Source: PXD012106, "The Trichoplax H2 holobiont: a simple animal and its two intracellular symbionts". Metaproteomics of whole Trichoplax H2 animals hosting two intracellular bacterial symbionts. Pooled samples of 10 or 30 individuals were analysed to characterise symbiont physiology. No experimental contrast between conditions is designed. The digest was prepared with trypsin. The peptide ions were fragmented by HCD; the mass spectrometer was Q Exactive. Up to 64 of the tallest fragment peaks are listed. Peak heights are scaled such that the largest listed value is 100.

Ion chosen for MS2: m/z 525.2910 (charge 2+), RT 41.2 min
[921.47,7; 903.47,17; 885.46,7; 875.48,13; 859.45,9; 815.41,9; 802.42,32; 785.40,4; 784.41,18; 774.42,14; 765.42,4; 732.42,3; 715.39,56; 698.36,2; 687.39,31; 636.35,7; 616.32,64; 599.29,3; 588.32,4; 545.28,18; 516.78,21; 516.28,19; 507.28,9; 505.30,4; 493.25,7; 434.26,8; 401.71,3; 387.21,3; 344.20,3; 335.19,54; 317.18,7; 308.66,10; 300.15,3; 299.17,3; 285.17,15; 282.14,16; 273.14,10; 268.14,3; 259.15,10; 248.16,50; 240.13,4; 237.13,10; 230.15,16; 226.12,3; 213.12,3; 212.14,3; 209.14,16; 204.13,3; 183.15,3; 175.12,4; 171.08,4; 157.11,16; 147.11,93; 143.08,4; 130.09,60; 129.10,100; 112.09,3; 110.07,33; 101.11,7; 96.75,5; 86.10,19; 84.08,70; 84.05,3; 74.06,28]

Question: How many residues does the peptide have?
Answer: Number of residues: 9.

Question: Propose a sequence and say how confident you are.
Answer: RQPYAVSTK
Match confidence: 0.99

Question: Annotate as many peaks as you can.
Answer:
ion	m/z
y1-H2O	129.10
y1	147.11
imm. K-NH3	84.08
b5	616.32
y1-NH3	130.09
b6	715.39
y3	335.19
y2	248.16
b7	802.42
a6	687.39
imm. T	74.06
parent-NH3(2+)	516.78
parent-H2O(2+)	516.28
b4	545.28
b7-H2O	784.41
b8	903.47
y2-H2O	230.15
b2	285.17
a7	774.42
a8	875.48
b4(2+)	273.14
b5(2+)	308.66
y4	434.26
imm. K	101.11
y3-H2O	317.18
b8-H2O	885.46
b7-NH3	785.40
a5	588.32
y7	765.42
y5	505.30
b5-NH3	599.29
b7(2+)	401.71
imm. R-NH3	112.09
imm. Q-NH3	84.05
b2-NH3	268.14
int. QP	226.12
b6-NH3	698.36